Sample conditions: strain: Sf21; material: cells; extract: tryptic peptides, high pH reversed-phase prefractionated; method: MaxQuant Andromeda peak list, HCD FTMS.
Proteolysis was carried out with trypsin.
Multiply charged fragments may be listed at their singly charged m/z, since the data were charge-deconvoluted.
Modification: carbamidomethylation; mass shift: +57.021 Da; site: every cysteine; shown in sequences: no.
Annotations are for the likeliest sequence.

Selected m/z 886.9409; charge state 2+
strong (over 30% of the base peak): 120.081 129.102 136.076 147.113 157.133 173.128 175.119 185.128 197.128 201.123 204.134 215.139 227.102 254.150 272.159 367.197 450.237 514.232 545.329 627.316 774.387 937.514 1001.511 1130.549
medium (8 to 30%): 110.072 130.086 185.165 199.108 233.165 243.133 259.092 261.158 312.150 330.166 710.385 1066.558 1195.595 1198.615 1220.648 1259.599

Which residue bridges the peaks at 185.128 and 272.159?
Spacing 87.031 -> serine (S), residue mass 87.032.

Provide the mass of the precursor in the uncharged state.
It comes to 1771.867 Da, via (m/z − 1.00728) × 2.

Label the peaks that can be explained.
147.11 [y1 +K], 204.13 [y2 +G], 367.20 [y3 +Y], 514.23 [y4 +M(+15.99)], 627.32 [y5 +I], 774.39 [y6 +F], 1001.51 [y9 +GGL], 1130.55 [y10 +E], 1259.60 [y11 +E], 185.13 [b2 +IA], 272.16 [b3 +S], 129.10 [y1-H2O], 130.09 [y1-NH3], 450.24 [y4-CH4SO], 710.39 [y6-CH4SO], 937.51 [y9-CH4SO], 1066.56 [y10-CH4SO], 1195.60 [y11-CH4SO], 254.15 [b3-H2O], 157.13 [a2], 173.13 [internal SL-CO], 201.12 [internal SL], 215.14 [internal LE-CO], 233.17 [internal LF-CO], 243.13 [internal LE], 259.09 [internal EE], 261.16 [internal LF], 330.17 [internal SLE], 120.08 [Imm-F], 136.08 [Imm-Y]

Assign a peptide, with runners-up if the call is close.
IASLEEEGGLFIM(+15.99)YGK, probability 99%

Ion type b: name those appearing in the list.
b2 and b3.

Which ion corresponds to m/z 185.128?
Identity of m/z 185.128: b2 - the first 2 residues (IA), charge 1+.